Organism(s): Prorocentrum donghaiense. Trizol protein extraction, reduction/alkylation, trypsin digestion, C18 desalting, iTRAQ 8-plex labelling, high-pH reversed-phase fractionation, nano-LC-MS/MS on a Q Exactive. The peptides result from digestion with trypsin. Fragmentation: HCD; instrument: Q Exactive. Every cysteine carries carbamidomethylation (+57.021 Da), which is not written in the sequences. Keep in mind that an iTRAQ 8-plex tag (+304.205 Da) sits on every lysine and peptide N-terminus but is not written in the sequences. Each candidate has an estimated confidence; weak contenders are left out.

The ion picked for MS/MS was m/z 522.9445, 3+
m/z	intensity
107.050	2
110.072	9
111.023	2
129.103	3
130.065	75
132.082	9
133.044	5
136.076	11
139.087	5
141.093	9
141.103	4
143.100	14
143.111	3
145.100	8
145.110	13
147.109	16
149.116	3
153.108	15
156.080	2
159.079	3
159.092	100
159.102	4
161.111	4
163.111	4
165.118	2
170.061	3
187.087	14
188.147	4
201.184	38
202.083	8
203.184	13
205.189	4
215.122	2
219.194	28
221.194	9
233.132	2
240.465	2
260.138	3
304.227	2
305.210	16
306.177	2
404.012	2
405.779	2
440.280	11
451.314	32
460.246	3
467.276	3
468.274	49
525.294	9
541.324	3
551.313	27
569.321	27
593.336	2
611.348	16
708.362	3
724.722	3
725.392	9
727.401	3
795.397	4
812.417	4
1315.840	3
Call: YTWSNCK (0.99)
Modifications: only the fixed ones
Chemical formula: C56[13C]14H107N17[15N]2O19S
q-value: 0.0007
Source protein: Cellulase (PCOR1329_LOCUS3189, A0ABN9PI85)
Position in protein: 369-375
Precursor neutral mass: 1565.812 Da
Order not shown by the fragments: none
What each peak is: 133.044 [immonium C(cam)] | 136.076 [immonium Y] | 159.092 [immonium W] | 202.083 [internal SN] | 305.210 [whole tag] | 306.177 [y2++] | 440.280 [a1] | 451.314 [y1] | 468.274 [b1] | 541.324 [a2] | 551.313 [b2-H2O] | 569.321 [b2] | 593.336 [y2-H2O] | 611.348 [y2] | 708.362 [y3-NH3] | 725.392 [y3] | 727.401 [a3] | 795.397 [y4-NH3] | 812.417 [y4]